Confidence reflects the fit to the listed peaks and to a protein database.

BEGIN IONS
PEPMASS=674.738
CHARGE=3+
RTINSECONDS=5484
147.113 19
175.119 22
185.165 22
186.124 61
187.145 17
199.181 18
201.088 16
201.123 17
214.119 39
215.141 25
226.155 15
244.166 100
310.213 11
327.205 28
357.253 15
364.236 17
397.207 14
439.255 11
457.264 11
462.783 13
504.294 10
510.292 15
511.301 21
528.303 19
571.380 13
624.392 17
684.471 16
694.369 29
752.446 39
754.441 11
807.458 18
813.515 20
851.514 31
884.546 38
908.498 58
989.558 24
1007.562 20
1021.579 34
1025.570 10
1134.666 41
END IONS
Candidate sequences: {"ILHFLQVSSIAELTLIPK": "confident"}
Modifications: none | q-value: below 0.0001 | Protein: SWI/SNF-related matrix-associated actin-dependent regulator of chromatin subfamily A containing DEAD/H box 1 (Smarcad1, Q04692) | Position in protein: 384-401 | Organism: Mus musculus | Measured neutral mass: 2021.192 Da | Order not fixed by the main ion series: I1-H3, T14-L15
Assignments:
244.17: y2
752.45: b6
884.55: y8
851.51: b7
215.14: int LT
511.30: b4
1007.56: b9-H2O
813.52: y7
147.11: y1
199.18: a2
187.15: int LT-CO
624.39: b5
201.12: int SI
364.24: b3
684.47: y6
201.09: int AE
357.25: y3
226.16: y2-H2O
571.38: y5
457.26: int ELTL
504.29: b9-H2O++
1025.57: b9

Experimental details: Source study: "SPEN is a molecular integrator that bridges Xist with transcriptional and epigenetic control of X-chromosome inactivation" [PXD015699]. The sample material stems from Mus musculus. The sample: material: nuclear extract; extract: GFP-trap immunoprecipitate. Proteins were cut into peptides with trypsin. MS/MS on Q Exactive HF-X, fragmentation by HCD.